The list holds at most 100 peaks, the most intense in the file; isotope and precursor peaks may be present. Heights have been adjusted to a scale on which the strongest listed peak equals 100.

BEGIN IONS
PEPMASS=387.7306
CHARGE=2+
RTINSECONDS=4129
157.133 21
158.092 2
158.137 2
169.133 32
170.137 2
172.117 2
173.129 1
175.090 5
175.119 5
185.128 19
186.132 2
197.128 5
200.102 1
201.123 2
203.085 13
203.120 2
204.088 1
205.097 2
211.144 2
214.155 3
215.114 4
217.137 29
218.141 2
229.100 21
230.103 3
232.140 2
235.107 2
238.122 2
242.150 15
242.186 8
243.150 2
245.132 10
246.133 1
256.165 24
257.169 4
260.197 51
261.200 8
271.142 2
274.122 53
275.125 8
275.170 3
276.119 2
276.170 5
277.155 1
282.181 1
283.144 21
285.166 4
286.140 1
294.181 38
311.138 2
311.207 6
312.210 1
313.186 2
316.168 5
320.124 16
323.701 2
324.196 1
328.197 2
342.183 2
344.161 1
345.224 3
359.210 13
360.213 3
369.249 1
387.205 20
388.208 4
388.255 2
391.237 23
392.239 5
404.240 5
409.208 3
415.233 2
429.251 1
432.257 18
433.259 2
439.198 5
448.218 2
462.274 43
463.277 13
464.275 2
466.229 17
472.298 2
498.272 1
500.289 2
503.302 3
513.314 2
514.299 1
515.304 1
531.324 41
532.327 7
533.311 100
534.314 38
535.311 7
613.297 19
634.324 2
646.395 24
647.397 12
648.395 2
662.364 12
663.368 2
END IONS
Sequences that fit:
1) GAIAAMLK, 99%
Elemental formula: C34H63N9O9S
Error: -0.4 ppm
Bonds covered: 5 of 7
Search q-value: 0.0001
Taxon: Ruegeria pomeroyi
Fragment assignments:
ion	m/z
a3	214.155
b3	242.150
y2-H2O	242.186
b3 iso1	243.150
int AIA	256.165
int AIA iso1	257.169
y2	260.197
y2 iso1	261.200
int AAM	274.122
int AAM iso1	275.125
b4	313.186
int AML	316.168
y6(2+)	323.701
int IAAM	387.205
int IAAM iso1	388.208
y3	391.237
y3 iso1	392.239
y4	462.274
y4 iso1	463.277
y5	533.311
y5 iso1	534.314
y6	646.395
y6 iso1	647.397
y6 iso2	648.395

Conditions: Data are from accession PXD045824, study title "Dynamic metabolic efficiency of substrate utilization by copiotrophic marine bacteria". Species in the dataset: Alteromonas macleodii and Ruegeria pomeroyi DSS-3. Conditions of this sample: strain: DSS-3; material: cells; medium: acetate. Proteins were digested with trypsin. Measurements were performed with Orbitrap Fusion as the instrument.